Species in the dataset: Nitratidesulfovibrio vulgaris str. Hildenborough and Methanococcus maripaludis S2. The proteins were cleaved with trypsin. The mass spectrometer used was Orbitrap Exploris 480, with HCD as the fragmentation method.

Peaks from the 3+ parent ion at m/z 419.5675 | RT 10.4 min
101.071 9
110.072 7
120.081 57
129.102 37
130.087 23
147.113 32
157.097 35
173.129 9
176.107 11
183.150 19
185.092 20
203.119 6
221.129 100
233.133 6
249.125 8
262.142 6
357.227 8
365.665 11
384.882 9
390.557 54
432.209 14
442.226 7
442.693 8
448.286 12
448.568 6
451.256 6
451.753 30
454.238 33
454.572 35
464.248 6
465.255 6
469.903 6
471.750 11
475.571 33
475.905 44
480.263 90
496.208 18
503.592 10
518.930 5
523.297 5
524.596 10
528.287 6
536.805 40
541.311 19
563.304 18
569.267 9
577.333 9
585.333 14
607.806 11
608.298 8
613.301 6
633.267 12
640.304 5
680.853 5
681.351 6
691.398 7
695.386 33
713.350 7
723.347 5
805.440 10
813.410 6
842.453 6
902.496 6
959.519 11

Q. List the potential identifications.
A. SPIGPNKDTSIK
Estimated probability: 0.99
Alternative assignments: none close

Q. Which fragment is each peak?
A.
ion	m/z
y1	147.113
y5	563.304
y6	691.398
y7	805.440
y8	902.496
y8 2+	451.753
y9	959.519
y9 2+	480.263
y10 2+	536.805
y11 2+	585.333
y11 3+	390.557
b2	185.092
y1-H2O	129.102
y1-NH3	130.087
y9-NH3 2+	471.750
y10-NH3 2+	528.287
a2	157.097
KDTS internal	432.209